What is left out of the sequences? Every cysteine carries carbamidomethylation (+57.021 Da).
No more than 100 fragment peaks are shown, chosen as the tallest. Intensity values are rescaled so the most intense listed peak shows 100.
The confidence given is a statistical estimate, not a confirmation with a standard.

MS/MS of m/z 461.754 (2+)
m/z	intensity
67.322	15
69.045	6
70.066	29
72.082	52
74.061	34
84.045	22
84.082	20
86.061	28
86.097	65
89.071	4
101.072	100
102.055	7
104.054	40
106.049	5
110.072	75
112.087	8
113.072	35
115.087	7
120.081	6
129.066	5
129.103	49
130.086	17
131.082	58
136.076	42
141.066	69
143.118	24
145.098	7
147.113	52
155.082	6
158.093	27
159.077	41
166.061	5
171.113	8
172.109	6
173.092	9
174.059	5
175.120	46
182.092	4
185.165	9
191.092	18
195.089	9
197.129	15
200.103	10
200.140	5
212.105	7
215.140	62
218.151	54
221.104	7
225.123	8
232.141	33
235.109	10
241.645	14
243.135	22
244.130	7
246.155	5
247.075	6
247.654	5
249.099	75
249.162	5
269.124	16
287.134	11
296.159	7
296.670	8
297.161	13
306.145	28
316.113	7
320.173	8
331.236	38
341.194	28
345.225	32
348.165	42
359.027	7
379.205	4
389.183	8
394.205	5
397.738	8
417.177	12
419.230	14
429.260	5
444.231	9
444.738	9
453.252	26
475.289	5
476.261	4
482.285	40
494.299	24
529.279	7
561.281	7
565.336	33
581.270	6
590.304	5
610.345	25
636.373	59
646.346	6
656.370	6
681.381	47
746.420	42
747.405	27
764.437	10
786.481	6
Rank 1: GTQAAYLAK
Posterior probability: 99%
Mods: none
Formula: C41H67N11O13
Bonds covered: 7 of 8
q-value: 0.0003
Taxon: Streptomyces rimosus
Precursor neutral mass: 921.493 Da
Stretches of unproven order: G1-T2
Labelled peaks: 74.06 (imm T), 84.05 (imm Q-NH3), 84.08 (imm K-NH3), 86.10 (imm L/I), 101.07 (imm Q), 129.10 (y_1-H2O), 130.09 (y_1-NH3), 131.08 (a_2), 136.08 (imm Y), 141.07 (b_2-H2O), 147.11 (y_1), 159.08 (b_2), 200.14 (y_2-H2O), 218.15 (y_2), 247.65 (y_4++), 269.12 (b_3-H2O), 287.13 (b_3), 306.15 (AAY internal), 331.24 (y_3), 419.23 (AAYL internal), 494.30 (y_4), 565.34 (y_5), 636.37 (y_6), 747.41 (y_7-NH3), 764.44 (y_7)

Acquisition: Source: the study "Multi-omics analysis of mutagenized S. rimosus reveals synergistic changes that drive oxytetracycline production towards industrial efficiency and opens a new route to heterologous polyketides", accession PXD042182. Origin (species): Streptomyces rimosus subsp. rimosus. Recorded for this sample: material: cells. Enzyme used for proteolysis: trypsin. The instrument was Q Exactive HF. The peak lists were processed by MaxQuant, which moves fragments of known charge to their 1+ m/z.